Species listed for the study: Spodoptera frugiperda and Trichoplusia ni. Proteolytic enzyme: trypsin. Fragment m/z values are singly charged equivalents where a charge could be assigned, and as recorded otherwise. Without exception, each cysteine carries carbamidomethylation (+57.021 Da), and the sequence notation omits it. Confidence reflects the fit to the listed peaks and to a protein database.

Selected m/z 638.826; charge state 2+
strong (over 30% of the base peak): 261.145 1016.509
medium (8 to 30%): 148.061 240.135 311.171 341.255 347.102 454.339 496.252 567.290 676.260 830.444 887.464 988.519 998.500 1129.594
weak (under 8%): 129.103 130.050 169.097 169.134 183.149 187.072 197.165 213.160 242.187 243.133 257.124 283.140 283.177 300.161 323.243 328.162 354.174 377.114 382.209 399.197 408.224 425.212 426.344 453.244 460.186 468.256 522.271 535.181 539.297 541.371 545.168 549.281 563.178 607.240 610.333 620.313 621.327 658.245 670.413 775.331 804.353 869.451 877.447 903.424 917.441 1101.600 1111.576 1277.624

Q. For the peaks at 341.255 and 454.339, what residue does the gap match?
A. Measured gap 113.084 versus residue mass 113.084: a match to leucine or isoleucine (L/I).

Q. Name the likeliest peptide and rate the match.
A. KLVISECGELE
Confidence: 99%

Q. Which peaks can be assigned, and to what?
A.
148.061	y1
261.145	y2
607.240	y5
242.187	b2
341.255	b3
454.339	b4
541.371	b5
670.413	b6
830.444	b7
887.464	b8
1016.509	b9
1129.594	b10
130.050	y1-H2O
243.133	y2-H2O
323.243	b3-H2O
869.451	b8-H2O
998.500	b9-H2O
1111.576	b10-H2O
426.344	a4
988.519	a9
1101.600	a10
187.072	GE internal
213.160	LV internal
347.102	ECG internal
377.114	SEC internal
460.186	CGEL internal

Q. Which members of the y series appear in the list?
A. y1, y2 and y5.

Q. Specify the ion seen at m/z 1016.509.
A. Identity of m/z 1016.509: b9 - the first 9 residues (KLVISECGE), charge 1+.